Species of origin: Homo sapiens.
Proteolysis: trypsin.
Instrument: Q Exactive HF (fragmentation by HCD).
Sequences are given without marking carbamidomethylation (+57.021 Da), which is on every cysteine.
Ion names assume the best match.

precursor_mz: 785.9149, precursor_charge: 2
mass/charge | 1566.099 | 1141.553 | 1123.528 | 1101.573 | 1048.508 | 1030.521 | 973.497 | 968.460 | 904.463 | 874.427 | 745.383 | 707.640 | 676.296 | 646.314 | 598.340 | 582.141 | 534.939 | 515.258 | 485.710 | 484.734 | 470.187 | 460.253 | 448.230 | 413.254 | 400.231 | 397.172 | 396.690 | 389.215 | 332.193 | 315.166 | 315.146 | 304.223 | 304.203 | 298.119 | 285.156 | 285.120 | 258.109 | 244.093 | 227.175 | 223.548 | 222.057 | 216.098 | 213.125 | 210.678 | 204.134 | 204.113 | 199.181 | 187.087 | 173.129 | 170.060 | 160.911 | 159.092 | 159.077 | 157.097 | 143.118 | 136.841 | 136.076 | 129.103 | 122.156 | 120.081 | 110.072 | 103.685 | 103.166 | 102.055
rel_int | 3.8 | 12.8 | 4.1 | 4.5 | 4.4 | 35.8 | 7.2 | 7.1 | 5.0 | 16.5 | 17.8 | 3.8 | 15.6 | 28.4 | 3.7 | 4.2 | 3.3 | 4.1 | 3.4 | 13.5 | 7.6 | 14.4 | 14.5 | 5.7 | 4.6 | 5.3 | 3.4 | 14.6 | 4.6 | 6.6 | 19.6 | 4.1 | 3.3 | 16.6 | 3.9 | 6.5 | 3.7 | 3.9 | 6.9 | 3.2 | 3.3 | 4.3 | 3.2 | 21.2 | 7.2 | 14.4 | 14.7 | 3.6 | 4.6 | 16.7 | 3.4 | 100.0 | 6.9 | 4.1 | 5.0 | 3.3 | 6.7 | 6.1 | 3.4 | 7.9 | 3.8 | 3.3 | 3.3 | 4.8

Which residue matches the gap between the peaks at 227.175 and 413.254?
Observed 186.079, residue mass 186.079, matched to tryptophan (W).

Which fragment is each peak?
102.055 = imm E, 129.103 = y1-18, 157.097 = int(GV), 159.092 = imm W, 199.181 = a2, 204.134 = y2, 227.175 = b2, 258.109 = int(GEA), 285.156 = int(QGV), 315.146 = y7-17(2+), 315.166 = y3-17, 332.193 = y3, 389.215 = y4, 413.254 = b3, 460.253 = y5, 598.340 = b5, 646.314 = y7, 745.383 = y8, 874.427 = y9, 973.497 = y10, 1030.521 = y11, 1141.553 = y12-17

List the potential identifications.
LLWQGVEVGEAGQGK 99%

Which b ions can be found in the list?
b2, b3 and b5.

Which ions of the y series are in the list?
y2, y3, y4, y5, y7, y8, y9, y10 and y11.

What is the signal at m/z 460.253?
Ion y5 is the peak at m/z 460.253: the last 5 residues (AGQGK), charge 1+.

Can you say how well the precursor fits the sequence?
By calculation the m/z is 785.9148, which means an error of +0.1 ppm.